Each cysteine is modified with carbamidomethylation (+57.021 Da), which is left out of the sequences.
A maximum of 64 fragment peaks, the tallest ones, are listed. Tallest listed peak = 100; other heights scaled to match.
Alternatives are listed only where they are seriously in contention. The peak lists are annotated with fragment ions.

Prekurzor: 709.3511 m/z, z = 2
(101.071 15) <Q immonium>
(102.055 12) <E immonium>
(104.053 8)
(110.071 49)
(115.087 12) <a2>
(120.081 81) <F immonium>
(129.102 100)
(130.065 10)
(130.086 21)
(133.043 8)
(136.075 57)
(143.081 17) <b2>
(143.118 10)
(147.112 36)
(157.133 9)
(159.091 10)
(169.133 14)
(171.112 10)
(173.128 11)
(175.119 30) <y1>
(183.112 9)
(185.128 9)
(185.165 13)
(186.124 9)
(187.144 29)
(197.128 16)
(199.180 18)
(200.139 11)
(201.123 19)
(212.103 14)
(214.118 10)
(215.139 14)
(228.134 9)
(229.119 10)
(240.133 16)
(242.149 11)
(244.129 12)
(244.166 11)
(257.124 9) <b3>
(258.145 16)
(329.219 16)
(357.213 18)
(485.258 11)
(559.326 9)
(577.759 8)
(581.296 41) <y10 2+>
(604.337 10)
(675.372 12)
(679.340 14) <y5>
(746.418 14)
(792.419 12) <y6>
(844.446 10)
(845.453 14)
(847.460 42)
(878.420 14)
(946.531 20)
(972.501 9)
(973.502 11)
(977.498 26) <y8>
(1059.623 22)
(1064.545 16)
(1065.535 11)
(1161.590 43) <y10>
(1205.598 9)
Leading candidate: AANPSGQLEDFIR, 0.90
Mods: none; Elemental formula: C61H96N18O21; Calculated monoisotopic mass: 1416.6997 Da; Cleavages seen: 6 of 12; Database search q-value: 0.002; Species: Nasonia vitripennis; Order taken from the database: P4-S5, G6-Q7, E9-I12

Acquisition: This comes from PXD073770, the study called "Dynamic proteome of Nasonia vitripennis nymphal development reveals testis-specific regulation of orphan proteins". Species: Nasonia vitripennis. Digestion: trypsin. Data were collected on Q Exactive HF.